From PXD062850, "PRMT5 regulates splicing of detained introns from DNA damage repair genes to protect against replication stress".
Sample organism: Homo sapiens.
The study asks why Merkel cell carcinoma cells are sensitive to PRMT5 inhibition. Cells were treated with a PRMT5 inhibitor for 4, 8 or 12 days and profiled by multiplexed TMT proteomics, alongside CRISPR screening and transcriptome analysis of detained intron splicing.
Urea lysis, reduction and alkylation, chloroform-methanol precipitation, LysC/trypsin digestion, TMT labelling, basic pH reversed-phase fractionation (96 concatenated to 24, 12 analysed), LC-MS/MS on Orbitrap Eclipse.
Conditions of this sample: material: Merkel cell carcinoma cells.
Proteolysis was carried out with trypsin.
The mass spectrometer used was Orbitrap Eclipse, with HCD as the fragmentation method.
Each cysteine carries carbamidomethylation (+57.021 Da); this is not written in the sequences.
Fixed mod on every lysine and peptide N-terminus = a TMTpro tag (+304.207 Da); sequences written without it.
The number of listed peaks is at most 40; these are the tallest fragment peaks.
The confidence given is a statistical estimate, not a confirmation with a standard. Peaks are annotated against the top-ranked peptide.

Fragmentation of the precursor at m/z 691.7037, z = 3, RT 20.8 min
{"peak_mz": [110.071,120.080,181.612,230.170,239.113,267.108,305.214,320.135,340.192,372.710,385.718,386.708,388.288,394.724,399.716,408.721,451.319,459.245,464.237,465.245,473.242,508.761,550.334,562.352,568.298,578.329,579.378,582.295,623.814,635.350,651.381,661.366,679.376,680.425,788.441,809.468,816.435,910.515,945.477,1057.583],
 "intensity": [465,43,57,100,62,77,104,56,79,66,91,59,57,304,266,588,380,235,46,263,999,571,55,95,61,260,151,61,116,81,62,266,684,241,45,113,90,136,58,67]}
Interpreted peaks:
ion	m/z
imm(H)	110.071
imm(F)	120.080
int(TH)	239.113
int(HE)	267.108
intact tag	305.214
b(4)-H2O^2	399.716
b(4)^2	408.721
y(1)	451.319
b(5)-H2O^2	464.237
b(1)	465.245
b(5)^2	473.242
b(6)^2	508.761
a(2)	550.334
y(2)-NH3	562.352
b(2)	578.329
y(2)	579.378
b(7)^2	582.295
b(8)-H2O^2	623.814
a(3)	651.381
b(3)-H2O	661.366
b(3)	679.376
y(3)	680.425
a(4)	788.441
y(4)	809.468
b(4)	816.435
y(5)	910.515
b(5)	945.477
y(6)	1057.583
Potential peptides:
#1 CLTHEAFTETQK: 0.99
PTMs: only the fixed ones
Theoretical neutral mass: 2072.0858 Da
Error: +1.7 ppm
Organism: Homo sapiens
Neutral mass: 2072.089 Da
Residues whose order the peaks leave open: none